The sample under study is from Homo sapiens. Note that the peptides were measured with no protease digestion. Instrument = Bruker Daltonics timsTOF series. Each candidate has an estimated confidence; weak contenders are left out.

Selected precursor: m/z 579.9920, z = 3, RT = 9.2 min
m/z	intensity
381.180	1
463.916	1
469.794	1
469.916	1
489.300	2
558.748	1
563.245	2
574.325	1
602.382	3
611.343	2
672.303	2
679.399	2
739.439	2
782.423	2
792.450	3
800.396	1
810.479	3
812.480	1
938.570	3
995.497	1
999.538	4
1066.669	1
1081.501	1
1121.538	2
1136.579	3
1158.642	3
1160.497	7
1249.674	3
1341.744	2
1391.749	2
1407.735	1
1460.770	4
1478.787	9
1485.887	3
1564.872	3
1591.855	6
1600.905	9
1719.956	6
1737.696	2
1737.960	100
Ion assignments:
ion	m/z
y5	489.300
y6 +L	602.382
y7 +H	739.439
y8 +A	810.479
y9 +K	938.570
y9²⁺	469.794
y10 +K	1066.669
y12²⁺ +QY	679.399
y13 +K	1485.887
y14 +D	1600.905
b3 +HDK	381.180
b5 +QY	672.303
b6 +K	800.396
b8 +KA	999.538
b9 +H	1136.579
b10 +L	1249.674
b12 +GT	1407.735
b13 +A	1478.787
b14 +L	1591.855
b13-H2O	1460.770
p-NH3³⁺	574.325
p	1737.960
Potential peptides:
#1 HDKQYKKAHLGTALK (secure)
Chemical formula: C78H128N24O21
Calculated monoisotopic mass: 1736.9686 Da
Precursor mass error: -8.3 ppm
Matched intensity: 80%
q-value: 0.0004
Protein match: Small ribosomal subunit protein uS12 (RPS23, P62266)
Taxon: Homo sapiens
Observed mass: 1736.954 Da
Order not shown by the fragments: Q4-Y5, G11-T12